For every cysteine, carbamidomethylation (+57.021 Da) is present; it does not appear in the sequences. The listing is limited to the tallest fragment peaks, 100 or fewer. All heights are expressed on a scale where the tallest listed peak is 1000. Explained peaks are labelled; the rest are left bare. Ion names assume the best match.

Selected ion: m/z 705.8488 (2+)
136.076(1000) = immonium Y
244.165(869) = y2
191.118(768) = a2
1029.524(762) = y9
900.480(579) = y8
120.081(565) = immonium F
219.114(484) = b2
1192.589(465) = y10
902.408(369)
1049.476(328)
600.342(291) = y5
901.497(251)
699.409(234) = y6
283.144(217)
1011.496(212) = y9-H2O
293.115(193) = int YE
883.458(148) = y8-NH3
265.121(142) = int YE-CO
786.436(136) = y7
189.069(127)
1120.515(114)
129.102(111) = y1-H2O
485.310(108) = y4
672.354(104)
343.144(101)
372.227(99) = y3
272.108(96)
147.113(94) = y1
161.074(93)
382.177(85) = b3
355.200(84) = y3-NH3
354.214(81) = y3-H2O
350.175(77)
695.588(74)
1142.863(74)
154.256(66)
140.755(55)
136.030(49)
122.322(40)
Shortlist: {"AFYENSVDLQPK": "very high"}
PTMs: none; Formula: C64H95N15O21; Share of listed intensity explained: 77%; Measured neutral mass: 1409.683 Da

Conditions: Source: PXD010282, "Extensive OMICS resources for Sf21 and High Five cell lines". The study's record names Spodoptera frugiperda and Trichoplusia ni. Sample details: strain: High Five; material: cells; extract: tryptic peptides, high pH reversed-phase prefractionated; method: MaxQuant Andromeda peak list, HCD FTMS. Protein cleavage by trypsin. Where isotope peaks gave a fragment's charge, it was converted to its singly charged m/z.